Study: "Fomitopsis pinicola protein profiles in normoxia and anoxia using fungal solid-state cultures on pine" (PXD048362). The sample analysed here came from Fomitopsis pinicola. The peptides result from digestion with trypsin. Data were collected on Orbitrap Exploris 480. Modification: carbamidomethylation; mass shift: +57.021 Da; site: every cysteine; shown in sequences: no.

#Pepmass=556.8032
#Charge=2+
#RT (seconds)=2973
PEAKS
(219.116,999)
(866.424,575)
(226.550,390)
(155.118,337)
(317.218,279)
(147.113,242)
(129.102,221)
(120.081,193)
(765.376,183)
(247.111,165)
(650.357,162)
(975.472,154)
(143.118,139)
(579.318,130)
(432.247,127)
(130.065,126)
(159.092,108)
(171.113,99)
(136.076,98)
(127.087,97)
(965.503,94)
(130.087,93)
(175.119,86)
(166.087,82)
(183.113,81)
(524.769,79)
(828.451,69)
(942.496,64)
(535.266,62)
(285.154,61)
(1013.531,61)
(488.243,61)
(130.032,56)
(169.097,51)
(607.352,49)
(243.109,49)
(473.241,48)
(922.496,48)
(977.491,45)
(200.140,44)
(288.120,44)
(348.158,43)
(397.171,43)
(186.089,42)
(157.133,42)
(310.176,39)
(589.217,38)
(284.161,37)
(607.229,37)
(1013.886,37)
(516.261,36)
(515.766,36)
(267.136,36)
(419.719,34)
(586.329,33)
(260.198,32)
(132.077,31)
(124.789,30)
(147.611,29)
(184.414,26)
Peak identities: y1 +K (147.113), y2 +Y (310.176), y3 +Y (473.241), y4 +I (586.329), y6 +IE (828.451), y7 +N (942.496), y8 +A (1013.531), b2 +VA (171.113), b3 +N (285.154), y1-H2O (129.102), y1-NH3 (130.087), a2 (143.118), Y immonium (136.076)
Candidate peptides: {"VANIEIYYK": 0.99}
Formula: C53H81N11O15
Theoretical neutral mass: 1111.5914 Da
Intensity explained: 19%
Bonds covered: 7 of 8
Precursor neutral mass: 1111.592 Da
Probably co-isolated: M(+15.99)VTDAFDGLK, 2+, precursor 556.77. Ions: b2 (247.111), y2 (260.198), y3 (317.218), b3 (348.158), y4 (432.247), y5 (579.318), y7 (765.376), y8 (866.424)